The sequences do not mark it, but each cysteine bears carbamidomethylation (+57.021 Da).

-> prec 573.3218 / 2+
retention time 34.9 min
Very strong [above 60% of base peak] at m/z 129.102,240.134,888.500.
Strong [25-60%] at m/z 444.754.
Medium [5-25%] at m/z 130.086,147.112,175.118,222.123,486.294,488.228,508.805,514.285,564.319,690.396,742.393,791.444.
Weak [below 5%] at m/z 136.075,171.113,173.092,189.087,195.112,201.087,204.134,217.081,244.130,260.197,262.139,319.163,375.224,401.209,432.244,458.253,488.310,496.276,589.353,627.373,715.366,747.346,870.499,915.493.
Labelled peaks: 129.10 y1-H2O; 888.50 y8; 240.13 b2-H2O; 444.75 y8^2+; 564.32 precursor-H2O^2+; 147.11 y1; 690.40 y6; 791.44 y7; 130.09 y1-NH3; 508.81 y9^2+; 514.29 int PTTTL; 262.14 y2; 870.50 y8-H2O; 627.37 int PTTTLL; 375.22 y3; 244.13 y2-H2O; 488.31 y4; 589.35 y5
Match: EKPTTTLLDK
Certainty: 99%
PTMs: none
Formula: C50H88N12O18
Precursor mass error: -4.3 ppm
Measured neutral mass: 1144.629 Da

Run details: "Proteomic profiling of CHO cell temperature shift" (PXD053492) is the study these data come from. Organism: Cricetulus griseus. Peptides were generated by digestion with trypsin. Peptides were fragmented with HCD and the spectra were recorded on Orbitrap Eclipse.